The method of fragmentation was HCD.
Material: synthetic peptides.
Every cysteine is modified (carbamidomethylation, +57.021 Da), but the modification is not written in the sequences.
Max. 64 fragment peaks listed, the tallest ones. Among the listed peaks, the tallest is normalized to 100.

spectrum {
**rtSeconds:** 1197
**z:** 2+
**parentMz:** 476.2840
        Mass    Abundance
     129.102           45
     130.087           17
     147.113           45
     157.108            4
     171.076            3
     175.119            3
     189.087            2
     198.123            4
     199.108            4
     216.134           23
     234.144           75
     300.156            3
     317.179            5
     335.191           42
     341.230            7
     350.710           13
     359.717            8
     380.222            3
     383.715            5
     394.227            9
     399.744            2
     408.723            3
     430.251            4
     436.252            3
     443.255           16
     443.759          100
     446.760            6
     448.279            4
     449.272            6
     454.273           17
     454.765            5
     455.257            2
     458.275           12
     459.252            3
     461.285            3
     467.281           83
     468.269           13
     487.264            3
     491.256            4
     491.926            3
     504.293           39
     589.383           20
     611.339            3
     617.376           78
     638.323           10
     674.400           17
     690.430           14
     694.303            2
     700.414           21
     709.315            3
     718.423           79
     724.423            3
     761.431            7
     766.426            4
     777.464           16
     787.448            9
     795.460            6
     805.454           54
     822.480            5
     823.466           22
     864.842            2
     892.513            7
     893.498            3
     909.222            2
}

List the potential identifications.
RALYITSK (0.99)

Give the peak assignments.
y1-18	129.102
y1-17	130.087
y1	147.113
internal TS-18	171.076
internal TS	189.087
y2-18	216.134
y2	234.144
y3-18	317.179
y3	335.191
b3	341.230
b6-18^2+	350.710
b6^2+	359.717
b7-18^2+	394.227
y4	448.279
p-18^2+	467.281
b4-17	487.264
b4	504.293
a5	589.383
y5	611.339
b5	617.376
a6	690.430
b6-18	700.414
b6	718.423
y6	724.423
a7	777.464
b7-18	787.448
y7	795.460
b7	805.454

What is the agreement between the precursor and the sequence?
The mass error is -1.5 ppm, as the calculated m/z is 476.2847.

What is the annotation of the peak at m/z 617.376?
Peak at m/z 617.376, assigned b5: the first 5 residues (RALYI), charge 1+.

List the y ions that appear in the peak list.
y1, y2, y3, y4, y5, y6 and y7.